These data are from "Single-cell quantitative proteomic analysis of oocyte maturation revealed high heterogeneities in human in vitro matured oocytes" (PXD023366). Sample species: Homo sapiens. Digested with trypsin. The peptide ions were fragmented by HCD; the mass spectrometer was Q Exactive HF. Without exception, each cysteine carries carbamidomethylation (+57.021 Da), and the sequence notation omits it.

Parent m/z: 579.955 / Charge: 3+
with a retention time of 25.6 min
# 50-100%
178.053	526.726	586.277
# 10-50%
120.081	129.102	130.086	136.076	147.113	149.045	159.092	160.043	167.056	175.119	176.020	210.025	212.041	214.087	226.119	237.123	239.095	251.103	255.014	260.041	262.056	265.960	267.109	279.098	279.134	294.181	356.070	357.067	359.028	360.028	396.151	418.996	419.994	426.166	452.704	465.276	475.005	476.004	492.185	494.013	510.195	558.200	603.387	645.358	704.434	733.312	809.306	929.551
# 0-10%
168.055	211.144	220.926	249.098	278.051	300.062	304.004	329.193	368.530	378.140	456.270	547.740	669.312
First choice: EHENPSDPQTPLVFK
Estimated probability: 99%
Modifications: none; Elemental formula: C77H116N20O26; Theoretical neutral mass: 1736.8370 Da; Matched intensity: 24%; Protein: Presequence protease, mitochondrial (PITRM1, Q5JRX3); Location: 185-199; Protein's organism: Homo sapiens; Observed mass: 1736.843 Da; Peptide ends: one end was not made by the enzyme
Explained peaks: 120.08 (immonium F) | 129.10 (y1-H2O+) | 130.09 (y1-NH3+) | 147.11 (y1+) | 249.10 (b2-H2O+) | 267.11 (b2+) | 294.18 (y2+) | 378.14 (b3-H2O+) | 396.15 (b3+) | 456.27 (y8-H2O++) | 465.28 (y8++) | 492.19 (b4-H2O+) | 510.20 (b4+) | 603.39 (y5+) | 704.43 (y6+) | 809.31 (b7+) | 929.55 (y8+)